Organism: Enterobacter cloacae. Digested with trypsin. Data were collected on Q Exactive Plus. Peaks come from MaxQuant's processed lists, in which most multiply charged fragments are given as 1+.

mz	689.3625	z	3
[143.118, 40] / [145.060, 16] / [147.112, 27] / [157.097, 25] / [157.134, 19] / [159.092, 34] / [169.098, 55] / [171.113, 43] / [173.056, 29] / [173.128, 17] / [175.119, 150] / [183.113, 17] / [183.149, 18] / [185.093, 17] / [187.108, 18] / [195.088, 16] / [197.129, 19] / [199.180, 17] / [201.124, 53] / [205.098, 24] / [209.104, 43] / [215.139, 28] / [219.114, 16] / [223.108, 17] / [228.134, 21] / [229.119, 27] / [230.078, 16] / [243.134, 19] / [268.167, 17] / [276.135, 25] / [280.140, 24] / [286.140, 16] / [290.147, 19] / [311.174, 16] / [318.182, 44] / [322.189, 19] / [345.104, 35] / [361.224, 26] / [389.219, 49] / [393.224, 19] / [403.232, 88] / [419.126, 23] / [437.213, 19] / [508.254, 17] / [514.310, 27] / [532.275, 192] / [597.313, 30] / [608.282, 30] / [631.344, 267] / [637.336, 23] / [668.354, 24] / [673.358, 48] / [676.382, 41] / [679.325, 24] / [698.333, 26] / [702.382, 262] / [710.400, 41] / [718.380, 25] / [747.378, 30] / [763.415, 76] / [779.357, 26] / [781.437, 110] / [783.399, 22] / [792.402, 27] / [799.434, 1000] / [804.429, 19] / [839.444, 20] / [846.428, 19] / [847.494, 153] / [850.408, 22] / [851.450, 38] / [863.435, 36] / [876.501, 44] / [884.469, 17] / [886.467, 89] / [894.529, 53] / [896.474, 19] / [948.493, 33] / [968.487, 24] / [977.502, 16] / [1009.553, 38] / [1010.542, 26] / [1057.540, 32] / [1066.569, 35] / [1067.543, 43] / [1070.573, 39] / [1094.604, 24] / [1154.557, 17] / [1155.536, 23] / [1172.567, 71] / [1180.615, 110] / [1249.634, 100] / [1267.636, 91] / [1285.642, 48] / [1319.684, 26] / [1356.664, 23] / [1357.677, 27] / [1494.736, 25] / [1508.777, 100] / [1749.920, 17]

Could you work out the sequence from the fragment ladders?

In neutral form, the 3+ precursor at m/z 689.3625 has a mass of 2065.066 Da.

y series | from C-terminus | start H2O + H+ (19.018):
y1 175.119: +156.101 = R
y2 290.147: +115.028 = D
y3 403.232: +113.085 = L/I
y4 532.275: +129.043 = E
y5 631.344: +99.069 = V
y6 702.382: +71.038 = A
y7 799.434: +97.052 = P
y8 886.467: +87.033 = S
y10 1057.540: +171.073 = a gap that fits G + N (order open)
y11 1172.567: +115.027 = D
y12 1285.642: +113.075 = L/I
y13 1356.664: +71.022 = A
Delta (MH+ - last y): 709.41 = residues left unassigned

Starting from a proton (1.007), the b series reads from the N-terminus:
b2 171.113: +170.106 = a gap that fits A + V, or G + L/I (order open)
b3 318.182: +147.069 = F
b4 389.219: +71.037 = A
b(n) 710.400: +321.181 = residues left unassigned
b(n) 781.437: +71.037 = A
b(n) 894.529: +113.092 = L/I
b(n) 1009.553: +115.024 = D
b(n) 1066.569: +57.016 = G
b(n) 1180.615: +114.046 = N
b(n) 1267.636: +87.021 = S

What the steps support is [170.106]FA[321.181]ALDGNSPAVELDR; they leave the rest open. Each L may be isoleucine.

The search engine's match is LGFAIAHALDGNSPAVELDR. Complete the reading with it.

LG weighs 170.106, for the gap of 170.106.
IAH weighs 321.180, for the gap of 321.181.
Total: 2065.059 Da calculated, 2065.066 Da from the precursor.

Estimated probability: 0.99
Ion assignments: 175.119 -> y1 | 290.147 -> y2 | 403.232 -> y3 | 532.275 -> y4 | 631.344 -> y5 | 702.382 -> y6 | 799.434 -> y7 | 886.467 -> y8 | 1057.540 -> y10 | 1172.567 -> y11 | 1285.642 -> y12 | 1356.664 -> y13 | 747.378 -> y14++ | 839.444 -> y16++ | 948.493 -> y18++ | 171.113 -> b2 | 318.182 -> b3 | 389.219 -> b4 | 710.400 -> b7 | 781.437 -> b8 | 894.529 -> b9 | 1009.553 -> b10 | 1066.569 -> b11 | 1180.615 -> b12 | 1267.636 -> b13 | 718.380 -> b15++ | 1154.557 -> y11-H2O | 1155.536 -> y11-NH3 | 968.487 -> y19-NH3++ | 876.501 -> b9-H2O | 1249.634 -> b13-H2O | 143.118 -> a2 | 361.224 -> a4 | 145.060 -> DG-CO internal | 157.097 -> SP-CO internal | 169.098 -> PA internal | 173.056 -> DG internal | 185.093 -> SP internal | 201.124 -> LD-CO internal | 205.098 -> GF internal | 209.104 -> AH internal | 215.139 -> EL-CO internal | 219.114 -> FA internal | 229.119 -> LD internal | 243.134 -> EL internal | 268.167 -> PAV internal | 276.135 -> GFA internal | 280.140 -> AHA internal | 286.140 -> LDG internal | 322.189 -> IAH internal | 393.224 -> AIAH internal | 437.213 -> HALD internal | 1357.677 -> y13 M+1